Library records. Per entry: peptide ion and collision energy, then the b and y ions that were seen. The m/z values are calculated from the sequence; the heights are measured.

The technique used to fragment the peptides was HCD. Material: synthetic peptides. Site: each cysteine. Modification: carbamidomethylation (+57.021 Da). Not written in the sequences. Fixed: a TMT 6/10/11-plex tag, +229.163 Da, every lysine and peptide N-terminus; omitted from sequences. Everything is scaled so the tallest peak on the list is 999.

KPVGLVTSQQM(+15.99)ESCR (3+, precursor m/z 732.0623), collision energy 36
175.12;240 y1+
294.22;310 b1++
335.15;60 y2+
342.74;30 b2++
392.28;200 b3++
420.79;529 b4++
422.18;260 y3+
477.33;999 b5++
526.87;879 b6++
551.22;120 y4+
577.39;440 b7++
587.43;330 b1+
620.91;190 b8++
684.93;240 b9++
698.26;30 y5+
748.96;230 b10++
783.55;30 b3+
826.32;30 y6+
840.57;80 b4+
953.65;150 b5+
954.38;40 y7+
1041.41;90 y8+
1052.72;100 b6+
1142.46;170 y9+
1153.77;30 b7+
1241.52;20 y10+
1411.63;30 y12+
1607.75;40 y14+

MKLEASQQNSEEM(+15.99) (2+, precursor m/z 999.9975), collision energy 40
166.05;801 y1+
295.10;210 y2+
361.21;382 b1+
424.14;111 y3+
511.17;25 y4+
559.84;653 b6++
623.87;900 b7++
687.89;765 b8++
718.47;851 b2+
744.92;481 b9++
788.43;136 b10++
831.55;493 b3+
852.95;49 b11++
960.60;999 b4+
1031.63;481 b5+
1118.66;358 b6+
1246.72;247 b7+
1374.78;99 b8+
1488.82;62 b9+

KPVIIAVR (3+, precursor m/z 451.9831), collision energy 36
175.12;989 y1+
274.19;40 y2+
294.22;559 b1++
342.74;30 b2++
345.22;70 y3+
384.26;30 y7++
392.28;370 b3++
448.82;789 b4++
458.31;150 y4+
505.36;669 b5++
540.88;519 b6++
571.39;260 y5+
587.43;130 b1+
590.42;80 b7++
670.46;90 y6+
767.51;999 y7+
783.55;30 b3+
896.63;60 b4+
1009.72;20 b5+
1080.75;20 b6+

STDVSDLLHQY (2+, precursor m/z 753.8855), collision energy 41
182.08;30 y1+
310.14;20 y2+
317.20;40 b1+
418.25;30 b2+
447.20;40 y3+
533.28;330 b3+
632.35;100 b4+
719.38;60 b5+
834.40;999 b6+
947.49;300 b7+
1060.57;100 b8+

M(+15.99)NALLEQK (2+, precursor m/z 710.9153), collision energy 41
376.28;909 y1+
377.21;140 b1+
491.25;110 b2+
504.33;999 y2+
562.29;180 b3+
633.38;829 y3+
675.37;130 b4+
746.46;749 y4+
788.45;50 b5+
859.55;350 y5+
917.50;40 b6+
930.58;240 y6+
1044.63;330 y7+